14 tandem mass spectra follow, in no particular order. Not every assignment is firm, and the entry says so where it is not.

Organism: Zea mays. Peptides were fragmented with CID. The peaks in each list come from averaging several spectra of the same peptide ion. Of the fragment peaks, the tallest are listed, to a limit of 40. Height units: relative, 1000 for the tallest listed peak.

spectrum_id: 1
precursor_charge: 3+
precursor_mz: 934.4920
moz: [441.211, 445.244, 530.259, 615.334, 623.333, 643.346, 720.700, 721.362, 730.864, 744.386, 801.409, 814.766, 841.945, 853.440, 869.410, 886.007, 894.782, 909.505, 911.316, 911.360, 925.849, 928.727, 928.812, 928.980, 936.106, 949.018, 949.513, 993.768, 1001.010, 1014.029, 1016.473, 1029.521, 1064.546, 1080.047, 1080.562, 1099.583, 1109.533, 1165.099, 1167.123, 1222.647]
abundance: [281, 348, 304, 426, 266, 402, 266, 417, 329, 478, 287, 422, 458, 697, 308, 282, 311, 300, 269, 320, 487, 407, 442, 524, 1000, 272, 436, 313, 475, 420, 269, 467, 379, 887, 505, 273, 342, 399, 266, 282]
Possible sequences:
1. MIDLGITGPEGHALSRPPILEGEATAR: 0.60
2. something else: 0.40
Annotation: b5 (530.259); b6 (643.346); b7 (744.386); b8 (801.409); y24^3 (814.766); parent-NH3^3 (928.812); y19^2 (1001.010); y20^2 (1029.521); y21^2 (1080.047); y21^2 13C (1080.562); b21^2 (1099.583); y23^2 (1165.099)

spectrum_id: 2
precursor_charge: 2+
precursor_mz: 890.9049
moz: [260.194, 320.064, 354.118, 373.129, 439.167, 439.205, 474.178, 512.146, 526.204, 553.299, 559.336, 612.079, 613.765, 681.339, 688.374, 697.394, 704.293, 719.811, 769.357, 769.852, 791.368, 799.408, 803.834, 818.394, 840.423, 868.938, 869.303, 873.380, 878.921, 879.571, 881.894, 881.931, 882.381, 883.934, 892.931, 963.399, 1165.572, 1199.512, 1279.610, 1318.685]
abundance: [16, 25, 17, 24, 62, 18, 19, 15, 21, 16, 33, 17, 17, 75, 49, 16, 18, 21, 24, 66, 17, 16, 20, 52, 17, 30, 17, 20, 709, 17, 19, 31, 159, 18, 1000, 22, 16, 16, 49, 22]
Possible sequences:
1. NEEENSFIHEYELK: 0.99
Bond coverage: 7 of 13
Annotation: y2 (260.194); b3 (373.129); y5 (681.339); y12^2 (769.357); y6 (818.394); parent-H2O^2 (881.894); parent-NH3^2 (882.381); b8 (963.399); y9 (1165.572); y10 (1279.610)

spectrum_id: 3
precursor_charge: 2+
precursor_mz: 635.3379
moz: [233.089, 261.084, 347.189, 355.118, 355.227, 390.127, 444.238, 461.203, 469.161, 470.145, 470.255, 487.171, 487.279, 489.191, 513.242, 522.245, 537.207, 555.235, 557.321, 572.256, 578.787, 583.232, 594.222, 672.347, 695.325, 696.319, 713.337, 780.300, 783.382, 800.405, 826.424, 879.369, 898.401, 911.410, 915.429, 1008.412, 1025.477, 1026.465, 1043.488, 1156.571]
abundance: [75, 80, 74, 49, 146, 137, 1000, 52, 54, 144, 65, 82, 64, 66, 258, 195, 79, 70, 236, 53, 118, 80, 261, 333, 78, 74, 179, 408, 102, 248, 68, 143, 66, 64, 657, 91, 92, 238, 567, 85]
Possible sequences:
1. LLQDQDIPEAK: 0.99
Bond coverage: 8 of 10
Annotation: y3 (347.189); b3 (355.227); y4 (444.238); b4 (470.255); int. QDQD (487.171); y9-H2O^2 (513.242); y9^2 (522.245); y5 (557.321); y10^2 (578.787); y6 (672.347); b6-H2O (695.325); b6 (713.337); y7-NH3 (783.382); y7 (800.405); b7 (826.424); y8-NH3 (898.401); y8 (915.429); y9-H2O (1025.477); y9-NH3 (1026.465); y9 (1043.488); y10 (1156.571)

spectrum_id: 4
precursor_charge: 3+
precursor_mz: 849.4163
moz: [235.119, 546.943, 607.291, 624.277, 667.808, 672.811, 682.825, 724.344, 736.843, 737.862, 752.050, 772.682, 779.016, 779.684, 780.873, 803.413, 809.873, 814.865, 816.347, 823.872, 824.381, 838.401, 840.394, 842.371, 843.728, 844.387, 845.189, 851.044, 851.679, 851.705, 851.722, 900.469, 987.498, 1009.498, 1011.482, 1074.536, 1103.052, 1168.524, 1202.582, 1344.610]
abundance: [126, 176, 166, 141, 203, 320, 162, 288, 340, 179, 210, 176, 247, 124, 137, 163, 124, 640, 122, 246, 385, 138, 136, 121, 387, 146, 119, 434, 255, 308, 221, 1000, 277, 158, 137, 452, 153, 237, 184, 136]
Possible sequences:
1. LVTDKHEWGFMQSSPDEASLLR: 0.90
Bond coverage: 7 of 21
Annotation: b10^2 (607.291); b11^2 (672.811); b12^2 (736.843); y7 (803.413); b14-H2O^2 (814.865); b14^2 (823.872); b14^2 13C (824.381); parent-NH3^3 (843.728); y8 (900.469); y9 (987.498); b8 (1009.498); y10 (1074.536); y11 (1202.582); b11 (1344.610)

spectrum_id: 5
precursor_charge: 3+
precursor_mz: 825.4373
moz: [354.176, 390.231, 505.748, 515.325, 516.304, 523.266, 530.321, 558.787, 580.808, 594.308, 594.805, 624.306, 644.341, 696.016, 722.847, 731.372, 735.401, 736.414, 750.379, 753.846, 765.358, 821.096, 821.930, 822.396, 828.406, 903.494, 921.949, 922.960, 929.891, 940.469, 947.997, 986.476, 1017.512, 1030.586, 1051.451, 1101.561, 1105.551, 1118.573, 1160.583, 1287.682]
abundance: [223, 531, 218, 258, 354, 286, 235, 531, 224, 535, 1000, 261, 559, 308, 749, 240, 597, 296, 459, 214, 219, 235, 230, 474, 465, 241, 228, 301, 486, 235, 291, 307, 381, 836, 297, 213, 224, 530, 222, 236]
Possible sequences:
1. PGAQQVLVDHAAPC[+57.0215]PVVVFINSR: 0.90
Bond coverage: 7 of 22
Annotation: b4 (354.176); b10^2 (523.266); b11^2 (558.787); b12^2 (594.308); y11^2 (644.341); b14^2 (722.847); y6 (735.401); y6 13C (736.414); y9 (1030.586); y21^2 (1160.583); y11 (1287.682)

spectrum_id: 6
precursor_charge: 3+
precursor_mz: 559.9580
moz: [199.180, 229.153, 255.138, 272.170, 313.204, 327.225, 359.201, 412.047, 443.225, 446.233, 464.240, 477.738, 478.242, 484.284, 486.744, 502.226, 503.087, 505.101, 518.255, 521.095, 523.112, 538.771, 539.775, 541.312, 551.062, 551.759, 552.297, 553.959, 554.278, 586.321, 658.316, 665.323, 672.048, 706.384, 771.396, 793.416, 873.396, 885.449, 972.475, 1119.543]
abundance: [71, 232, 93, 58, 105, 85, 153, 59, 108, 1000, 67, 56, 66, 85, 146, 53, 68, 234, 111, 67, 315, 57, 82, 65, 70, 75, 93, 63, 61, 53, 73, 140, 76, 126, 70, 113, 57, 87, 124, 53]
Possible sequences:
1. LKWDDLNSFLSSPR: 0.99
Bond coverage: 8 of 13
Annotation: y2 (272.170); y3 (359.201); b7^2 (443.225); y4 (446.233); b8-H2O^2 (477.738); b8-H2O^2 13C (478.242); b8^2 (486.744); y5-H2O (541.312); b9-NH3^2 (551.759); parent-NH3^3 (554.278); b5 (658.316); y6 (706.384); b6 (771.396); y7 (793.416); b7 (885.449); b8 (972.475); b9 (1119.543)

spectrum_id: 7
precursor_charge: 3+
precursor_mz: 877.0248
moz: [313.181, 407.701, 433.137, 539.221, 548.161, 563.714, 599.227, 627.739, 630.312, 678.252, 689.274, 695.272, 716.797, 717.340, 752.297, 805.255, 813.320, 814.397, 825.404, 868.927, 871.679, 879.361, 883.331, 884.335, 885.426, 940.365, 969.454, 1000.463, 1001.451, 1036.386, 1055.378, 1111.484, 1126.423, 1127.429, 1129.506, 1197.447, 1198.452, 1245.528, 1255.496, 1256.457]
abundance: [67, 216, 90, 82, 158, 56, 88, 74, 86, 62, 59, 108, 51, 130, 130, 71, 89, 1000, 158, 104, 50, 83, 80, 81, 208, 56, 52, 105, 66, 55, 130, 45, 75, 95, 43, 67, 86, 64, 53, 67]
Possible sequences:
1. M[+15.9949]YQGAGAGMGDAAGMDEDAPSGGSGAGPK: 0.90
Bond coverage: 13 of 28
Annotation: y10^2 (407.701); int. GMDE (433.137); y8 (630.312); b7-NH3 (678.252); b7 (695.272); y16^2 (716.797); y9 (717.340); b8 (752.297); y10 (814.397); b9 (883.331); b9 13C (884.335); y11 (885.426); b10 (940.365); y12 (1000.463); y12 13C (1001.451); b11 (1055.378); y13-H2O (1111.484); b12 (1126.423); b12 13C (1127.429); y13 (1129.506); b13 (1197.447); b13 13C (1198.452)

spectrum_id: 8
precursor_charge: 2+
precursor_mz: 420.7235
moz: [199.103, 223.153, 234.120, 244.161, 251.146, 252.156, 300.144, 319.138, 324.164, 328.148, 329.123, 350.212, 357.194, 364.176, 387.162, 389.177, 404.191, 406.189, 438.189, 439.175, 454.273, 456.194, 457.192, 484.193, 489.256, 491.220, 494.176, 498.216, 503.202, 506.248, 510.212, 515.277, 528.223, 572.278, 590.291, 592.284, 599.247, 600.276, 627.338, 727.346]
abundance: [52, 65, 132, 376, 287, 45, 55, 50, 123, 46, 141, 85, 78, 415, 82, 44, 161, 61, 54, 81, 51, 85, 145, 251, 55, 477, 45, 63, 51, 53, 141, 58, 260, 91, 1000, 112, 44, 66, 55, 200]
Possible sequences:
1. LHVSC[+57.0215]PK: 0.99
Bond coverage: 5 of 6
Annotation: a2 (223.153); y2 (244.161); b2 (251.146); int. HVS (324.164); b3 (350.212); y6^2 (364.176); y3-NH3 (387.162); y3 (404.191); int. HVSC[+57.0215] (484.193); y4 (491.220); y5-H2O (572.278); y5 (590.291); y6 (727.346)

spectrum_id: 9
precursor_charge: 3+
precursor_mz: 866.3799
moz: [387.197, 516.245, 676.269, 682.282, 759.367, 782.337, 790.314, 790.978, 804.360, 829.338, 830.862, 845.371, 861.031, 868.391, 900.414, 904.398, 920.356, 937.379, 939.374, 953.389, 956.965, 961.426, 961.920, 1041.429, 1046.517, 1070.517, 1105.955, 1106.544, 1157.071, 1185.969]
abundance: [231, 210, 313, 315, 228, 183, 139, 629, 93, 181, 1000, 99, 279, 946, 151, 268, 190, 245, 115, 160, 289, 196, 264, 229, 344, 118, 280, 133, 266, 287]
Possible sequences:
1. LLC[+57.0215]EC[+57.0215]NFPSIC[+57.0215]IHSGM[+15.9949]TQEER: 0.90
Bond coverage: 9 of 20
Annotation: b3 (387.197); b4 (516.245); b5 (676.269); y11^2 (682.282); y13^2 (782.337); b6 (790.314); y19^3 (790.978); y14^2 (830.862); y15^2 (904.398); b7-NH3 (920.356); b7 (937.379); y8 (953.389); y16^2 (961.426); y16^2 13C (961.920); y17^2 (1041.429); y18^2 (1105.955); y19^2 (1185.969)

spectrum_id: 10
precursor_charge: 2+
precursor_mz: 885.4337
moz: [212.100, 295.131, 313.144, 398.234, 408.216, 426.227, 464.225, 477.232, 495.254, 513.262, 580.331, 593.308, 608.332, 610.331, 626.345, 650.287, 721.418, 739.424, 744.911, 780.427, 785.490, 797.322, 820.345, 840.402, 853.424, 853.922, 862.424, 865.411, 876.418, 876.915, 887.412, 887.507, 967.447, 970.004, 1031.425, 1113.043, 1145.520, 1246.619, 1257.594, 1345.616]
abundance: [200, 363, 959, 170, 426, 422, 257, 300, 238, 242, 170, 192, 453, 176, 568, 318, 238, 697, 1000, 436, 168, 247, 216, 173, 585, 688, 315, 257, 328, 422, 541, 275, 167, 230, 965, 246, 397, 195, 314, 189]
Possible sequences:
1. PNTISLLFSM[+15.9949]GEWMK: 0.98
Bond coverage: 9 of 14
Annotation: b2 (212.100); b3-H2O (295.131); b3 (313.144); a4 (398.234); b4-H2O (408.216); b4 (426.227); y3 (464.225); b5-H2O (495.254); b5 (513.262); b6-H2O (608.332); b6 (626.345); y5 (650.287); b7-H2O (721.418); b7 (739.424); y6 (797.322); y7-CH4SO (820.345); parent-CH4SO^2 (853.424); parent-CH4SO^2 13C (853.922); parent-H2O^2 (876.418); parent-NH3^2 (876.915); y8 (1031.425); y10 (1257.594)

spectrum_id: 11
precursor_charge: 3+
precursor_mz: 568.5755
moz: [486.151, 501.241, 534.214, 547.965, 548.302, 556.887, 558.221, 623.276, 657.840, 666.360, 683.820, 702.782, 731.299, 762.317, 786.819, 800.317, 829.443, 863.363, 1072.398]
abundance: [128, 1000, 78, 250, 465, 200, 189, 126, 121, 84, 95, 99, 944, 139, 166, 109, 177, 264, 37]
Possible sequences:
1. NQGC[+57.0215]MHITC[+57.0215]TPPC[+57.0215]K: 0.90
Bond coverage: 5 of 13
Annotation: int. GC[+57.0215]MH (486.151); y4 (501.241); y11^2 (702.782); y12^2 (731.299); y6 (762.317); y13-NH3^2 (786.819); y7 (863.363)

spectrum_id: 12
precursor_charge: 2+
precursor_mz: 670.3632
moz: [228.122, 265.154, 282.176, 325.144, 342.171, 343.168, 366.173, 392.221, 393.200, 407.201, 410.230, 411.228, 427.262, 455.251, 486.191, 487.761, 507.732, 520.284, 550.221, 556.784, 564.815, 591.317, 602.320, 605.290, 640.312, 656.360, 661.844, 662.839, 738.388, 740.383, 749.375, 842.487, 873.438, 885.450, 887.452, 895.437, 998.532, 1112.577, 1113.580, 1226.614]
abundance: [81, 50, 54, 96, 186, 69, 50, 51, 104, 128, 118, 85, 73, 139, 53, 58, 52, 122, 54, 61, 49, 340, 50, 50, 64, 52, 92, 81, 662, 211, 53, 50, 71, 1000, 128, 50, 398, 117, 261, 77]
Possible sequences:
1. LNNIFFALMTR: 0.99
Bond coverage: 8 of 10
Annotation: b3-NH3 (325.144); b3 (342.171); b3 13C (343.168); int. FFA (366.173); y3 (407.201); a4 (427.262); b4 (455.251); y4 (520.284); y9^2 (556.784); y5 (591.317); b5 (602.320); y10-NH3^2 (605.290); parent-NH3^2 (661.844); y6 (738.388); b6 (749.375); y7 (885.450); y8 (998.532); y9 (1112.577); y10 (1226.614)

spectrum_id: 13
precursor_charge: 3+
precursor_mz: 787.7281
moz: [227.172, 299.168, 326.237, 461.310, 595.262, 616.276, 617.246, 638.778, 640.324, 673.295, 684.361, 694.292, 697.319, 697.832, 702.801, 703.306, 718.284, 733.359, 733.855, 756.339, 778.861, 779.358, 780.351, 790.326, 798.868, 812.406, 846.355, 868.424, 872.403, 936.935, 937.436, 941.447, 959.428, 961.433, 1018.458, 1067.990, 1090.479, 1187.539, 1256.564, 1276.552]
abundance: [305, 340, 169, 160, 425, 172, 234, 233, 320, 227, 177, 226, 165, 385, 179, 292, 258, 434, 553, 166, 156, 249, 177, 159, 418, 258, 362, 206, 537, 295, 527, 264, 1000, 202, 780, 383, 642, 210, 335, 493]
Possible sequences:
1. LLVYEFMAN[+0.9840]GGLHEHLYPTR: 0.90
Bond coverage: 8 of 19
Annotation: b2 (227.172); b3 (326.237); y11^2 (640.324); y12^2 (697.832); y13^2 (733.359); y13^2 13C (733.855); b14-H2O^2 (779.358); y14^2 (798.868); y15^2 (872.403); y16^2 (936.935); y16^2 13C (937.436); y17^2 (1018.458); y18^2 (1067.990)

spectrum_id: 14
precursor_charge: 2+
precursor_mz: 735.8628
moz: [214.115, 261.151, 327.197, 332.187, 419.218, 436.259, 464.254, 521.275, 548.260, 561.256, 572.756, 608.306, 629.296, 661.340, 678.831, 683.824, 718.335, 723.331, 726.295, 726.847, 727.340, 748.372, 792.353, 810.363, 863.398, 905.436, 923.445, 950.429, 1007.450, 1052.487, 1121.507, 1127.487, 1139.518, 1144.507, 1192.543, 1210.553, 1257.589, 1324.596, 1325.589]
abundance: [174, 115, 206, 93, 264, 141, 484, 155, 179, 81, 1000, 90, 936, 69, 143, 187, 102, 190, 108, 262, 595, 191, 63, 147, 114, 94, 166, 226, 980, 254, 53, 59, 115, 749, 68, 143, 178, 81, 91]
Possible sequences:
1. NVIHGSDSIESANK: 0.99
Bond coverage: 13 of 13
Annotation: b2 (214.115); y2 (261.151); b3 (327.197); y3 (332.187); y4 (419.218); a4 (436.259); b4 (464.254); b5 (521.275); y5 (548.260); b11-H2O^2 (561.256); y11^2 (572.756); b6 (608.306); y12^2 (629.296); y6 (661.340); y13^2 (678.831); b7 (723.331); parent-H2O^2 (726.847); parent-NH3^2 (727.340); y7 (748.372); b8-H2O (792.353); b8 (810.363); y8 (863.398); b9-H2O (905.436); b9 (923.445); y9 (950.429); y10 (1007.450); b10 (1052.487); b11-H2O (1121.507); y11-NH3 (1127.487); b11 (1139.518); y11 (1144.507); b12-H2O (1192.543); b12 (1210.553); y12 (1257.589); b13 (1324.596); b13 13C (1325.589)